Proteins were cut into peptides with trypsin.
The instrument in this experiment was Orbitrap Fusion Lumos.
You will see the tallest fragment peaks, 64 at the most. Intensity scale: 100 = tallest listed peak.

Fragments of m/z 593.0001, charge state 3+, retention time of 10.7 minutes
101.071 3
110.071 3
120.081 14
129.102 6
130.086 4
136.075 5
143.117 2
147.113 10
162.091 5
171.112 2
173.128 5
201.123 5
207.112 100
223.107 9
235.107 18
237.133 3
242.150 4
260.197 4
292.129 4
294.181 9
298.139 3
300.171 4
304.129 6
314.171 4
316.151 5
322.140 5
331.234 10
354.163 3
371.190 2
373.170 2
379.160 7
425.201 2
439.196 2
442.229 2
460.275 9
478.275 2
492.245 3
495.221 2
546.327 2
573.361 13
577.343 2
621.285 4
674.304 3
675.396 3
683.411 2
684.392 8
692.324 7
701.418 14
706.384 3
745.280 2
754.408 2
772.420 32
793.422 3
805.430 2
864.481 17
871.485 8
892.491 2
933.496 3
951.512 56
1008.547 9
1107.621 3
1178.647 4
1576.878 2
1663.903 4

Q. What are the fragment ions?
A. 101.071 imm. Q, 110.071 imm. H, 129.102 y1-H2O, 130.086 y1-NH3, 147.113 y1, 173.128 a2, 201.123 b2, 242.150 int GLA, 260.197 y2, 298.139 b3-H2O, 316.151 b3, 373.170 int SDLG, 546.327 y5, 754.408 y7-H2O, 772.420 y7, 871.485 y8, 1008.547 y9, 1107.621 y10, 1178.647 y11, 1576.878 y15, 1663.903 y16

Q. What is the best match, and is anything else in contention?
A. ISDLGLAVHVPEGQTIK
Confidence in the match: very high
Other possibilities: nothing close

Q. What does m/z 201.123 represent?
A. The ion b2 accounts for m/z 201.123: the first 2 residues (IS), charge 1+.

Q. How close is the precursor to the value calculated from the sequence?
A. Expected m/z 593.0000; deviation +0.2 ppm.

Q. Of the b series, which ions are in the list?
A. b2 and b3.